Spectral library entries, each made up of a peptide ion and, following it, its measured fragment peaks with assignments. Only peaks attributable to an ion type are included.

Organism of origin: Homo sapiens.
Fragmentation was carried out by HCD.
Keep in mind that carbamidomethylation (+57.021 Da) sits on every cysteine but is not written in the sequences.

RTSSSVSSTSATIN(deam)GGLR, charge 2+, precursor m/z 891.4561
1) 112.087	11 (imm R-NH3)
2) 157.109	23 (y1-H2O)
3) 158.093	19 (y1-NH3)
4) 175.119	97 (y1)
5) 228.135	19 (int. GGL)
6) 328.200	11 (y3-NH3)
7) 343.162	11 (int. IN(deam)GG)
8) 385.221	29 (y4-NH3)
9) 402.247	999 (y4)
10) 500.249	41 (y5-NH3)
11) 501.245	16 (b5-H2O)
12) 517.275	213 (y5)
13) 519.262	12 (b5)
14) 618.326	18 (b6)
15) 705.359	11 (b7)
16) 792.376	11 (b8)
17) 882.451	174 (prec-H2O++)
18) 882.947	358 (prec-NH3++)
19) 980.461	12 (b10)
20) 1051.522	22 (b11)
21) 1152.539	22 (b12)
22) 1164.593	15 (y12)
23) 1237.638	60 (a13)
24) 1265.639	104 (b13)
25) 1362.658	16 (b14-H2O)
26) 1363.630	52 (b14-NH3)
27) 1380.664	571 (b14)
28) 1437.701	12 (b15)
29) 1607.776	24 (b17)
30) 1608.781	26 (y17-NH3)
31) 1625.783	23 (y17)
Estimated probability: 99%

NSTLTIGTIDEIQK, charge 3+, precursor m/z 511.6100
1) 129.102	150 (y1-H2O)
2) 130.087	55 (y1-NH3)
3) 131.082	31 (int. GT-CO)
4) 141.067	20 (int. GT-H2O)
5) 147.114	245 (y1)
6) 159.077	62 (int. GT)
7) 171.113	28 (int. IG)
8) 174.088	125 (a2)
9) 187.145	232 (int. TL-CO)
10) 197.129	46 (int. TL-H2O)
11) 202.083	209 (b2)
12) 215.140	160 (int. TL)
13) 242.149	28 (int. IQ)
14) 257.162	44 (y2-H2O)
15) 258.145	47 (y2-NH3)
16) 275.173	67 (y2)
17) 285.121	44 (b3-H2O)
18) 373.209	143 (y6++)
19) 388.257	54 (y3)
20) 398.206	70 (b4-H2O)
21) 443.242	240 (y8-H2O++)
22) 499.252	125 (b5-H2O)
23) 499.781	182 (y9-H2O++)
24) 505.603	35 (prec-H2O+++)
25) 517.263	138 (b5)
26) 550.306	195 (y10-H2O++)
27) 606.841	52 (y11-H2O++)
28) 612.331	46 (b6-H2O)
29) 630.354	133 (b6)
30) 632.327	999 (y5)
31) 700.895	43 (y13-H2O++)
32) 745.408	315 (y6)
33) 770.404	47 (b8-H2O)
34) 846.456	177 (y7)
35) 885.478	285 (y8-H2O)
36) 886.462	46 (y8-NH3)
37) 903.480	361 (y8)
38) 998.553	75 (y9-H2O)
39) 1099.597	47 (y10-H2O)
Estimated probability: 99%

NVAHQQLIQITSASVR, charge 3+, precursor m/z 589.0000
1) 110.072	12 (imm H)
2) 175.119	55 (y1)
3) 186.124	95 (a2)
4) 187.145	12 (int. IT-CO)
5) 197.130	18 (int. IT-H2O)
6) 214.119	46 (b2)
7) 214.156	14 (int. QL-CO)
8) 215.140	44 (int. IT)
9) 242.151	111 (int. QL)
10) 274.187	16 (y2)
11) 285.158	13 (b3)
12) 301.667	12 (y6-H2O++)
13) 310.672	57 (y6++)
14) 339.671	83 (b6++)
15) 355.237	14 (int. QLI)
16) 361.221	69 (y3)
17) 367.215	45 (y7++)
18) 370.207	14 (int. QQL)
19) 387.699	107 (b7-NH3++)
20) 396.212	286 (b7++)
21) 422.240	169 (y8-H2O++)
22) 431.241	59 (y8++)
23) 432.258	162 (y4)
24) 444.241	46 (b8-NH3++)
25) 452.756	179 (b8++)
26) 508.271	112 (b9-NH3++)
27) 516.784	395 (b9++)
28) 519.289	420 (y5)
29) 550.274	21 (b5)
30) 573.326	124 (b10++)
31) 582.989	27 (prec-H2O+++)
32) 620.337	999 (y6)
33) 623.847	84 (b11++)
34) 658.355	23 (b12-H2O++)
35) 678.333	216 (b6)
36) 733.421	544 (y7)
37) 763.422	18 (a7)
38) 767.923	49 (y14-NH3++)
39) 776.435	80 (y14++)
40) 791.417	615 (b7)
41) 843.473	22 (y8-H2O)
42) 844.458	77 (y8-NH3)
43) 861.480	710 (y8)
44) 887.482	19 (b8-NH3)
45) 904.502	339 (b8)
46) 974.566	82 (y9)
47) 1032.557	282 (b9)
48) 1145.644	40 (b10)
Estimated probability: 90%

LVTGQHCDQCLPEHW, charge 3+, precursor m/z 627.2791
1) 102.054	31 (imm E)
2) 110.071	220 (imm H)
3) 133.043	34 (imm C(cam))
4) 159.091	24 (imm W)
5) 173.129	19 (int. VT-CO)
6) 185.164	785 (a2)
7) 201.122	21 (int. VT)
8) 213.159	268 (b2)
9) 284.627	17 (y4++)
10) 324.143	23 (y2-H2O)
11) 342.155	264 (y2)
12) 364.160	78 (int. PEH)
13) 424.190	55 (int. TGQH)
14) 471.195	26 (y3)
15) 568.250	456 (y4)
16) 600.253	14 (b10++)
17) 681.335	90 (y5)
18) 691.272	171 (y10++)
19) 783.812	117 (y12++)
20) 825.334	69 (y13-H2O++)
21) 825.827	116 (y13-NH3++)
22) 834.335	999 (y13++)
23) 841.366	41 (y6)
24) 874.858	29 (y14-H2O++)
25) 875.360	51 (y14-NH3++)
26) 883.871	167 (y14++)
27) 1084.441	60 (y8)
28) 1199.493	46 (b10)
29) 1244.478	132 (y9)
30) 1381.538	42 (y10)
Estimated probability: 99%

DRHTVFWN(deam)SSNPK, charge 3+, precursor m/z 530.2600
1) 120.081	596 (imm F)
2) 129.102	133 (y1-H2O)
3) 147.113	44 (y1)
4) 159.092	337 (imm W)
5) 202.081	33 (int. SN)
6) 226.154	42 (y2-H2O)
7) 244.165	258 (y2)
8) 272.134	38 (b2)
9) 302.113	40 (int. WN(deam))
10) 306.160	148 (int. FW-CO)
11) 334.156	209 (int. FW)
12) 409.196	143 (b3)
13) 445.241	117 (y4)
14) 449.183	60 (int. FWN(deam))
15) 492.232	255 (b4-H2O)
16) 510.247	78 (b4)
17) 514.268	39 (y5-H2O)
18) 532.275	457 (y5)
19) 581.318	76 (a5)
20) 591.297	52 (b5-H2O)
21) 609.312	673 (b5)
22) 647.299	999 (y6)
23) 756.381	346 (b6)
24) 833.379	459 (y7)
25) 980.453	332 (y8)
Estimated probability: 90%